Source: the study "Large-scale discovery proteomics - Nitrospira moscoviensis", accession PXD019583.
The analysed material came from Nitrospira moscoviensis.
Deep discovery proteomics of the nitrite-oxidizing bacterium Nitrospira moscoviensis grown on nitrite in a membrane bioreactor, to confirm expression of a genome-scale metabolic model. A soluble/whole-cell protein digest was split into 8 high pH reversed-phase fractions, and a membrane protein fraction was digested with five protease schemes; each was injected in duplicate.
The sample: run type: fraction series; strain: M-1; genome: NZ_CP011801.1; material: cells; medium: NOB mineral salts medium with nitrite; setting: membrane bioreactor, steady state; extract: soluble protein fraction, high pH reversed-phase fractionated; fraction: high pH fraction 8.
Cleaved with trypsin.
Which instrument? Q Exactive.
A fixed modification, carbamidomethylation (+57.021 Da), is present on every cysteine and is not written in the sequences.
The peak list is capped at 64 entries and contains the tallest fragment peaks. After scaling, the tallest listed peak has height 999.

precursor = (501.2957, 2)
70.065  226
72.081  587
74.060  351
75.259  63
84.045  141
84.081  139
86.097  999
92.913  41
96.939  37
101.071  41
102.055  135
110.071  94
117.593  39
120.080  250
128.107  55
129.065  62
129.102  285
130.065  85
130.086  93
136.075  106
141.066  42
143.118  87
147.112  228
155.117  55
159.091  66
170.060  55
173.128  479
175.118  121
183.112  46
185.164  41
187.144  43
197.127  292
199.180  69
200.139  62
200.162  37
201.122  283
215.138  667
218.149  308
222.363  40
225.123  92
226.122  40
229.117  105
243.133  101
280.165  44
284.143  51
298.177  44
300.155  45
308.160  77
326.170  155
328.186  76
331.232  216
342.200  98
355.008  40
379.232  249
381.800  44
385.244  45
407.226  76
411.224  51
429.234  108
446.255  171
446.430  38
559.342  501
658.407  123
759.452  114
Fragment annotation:
* 147.112 = y1
* 218.149 = y2
* 331.232 = y3
* 446.255 = y4
* 559.342 = y5
* 658.407 = y6
* 759.452 = y7
* 243.133 = b2
* 129.102 = y1-H2O
* 130.086 = y1-NH3
* 200.139 = y2-H2O
* 201.122 = y2-NH3
* 429.234 = y4-NH3
* 225.123 = b2-H2O
* 326.170 = b3-H2O
* 102.055 = a1
* 215.138 = a2
* 229.117 = int LD
* 300.155 = int DIA
* 328.186 = int VLD
* 342.200 = int LDI
* 72.081 = immonium V
* 74.060 = immonium T
* 84.045 = immonium E-H2O
* 84.081 = immonium K-NH3
* 86.097 = immonium L/I
Suggested sequence: ELTVLDIAK
Chance of being right: 99%
Modifications: none
Formula: C45H80N10O15
Theoretical neutral mass: 1000.5805 Da
Bonds covered: 7 of 8
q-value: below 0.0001
Protein match: UDP-glucuronate decarboxylase (Uxs, A0A0K2GFL2)
Protein's organism: Nitrospira moscoviensis
Precursor neutral mass: 1000.577 Da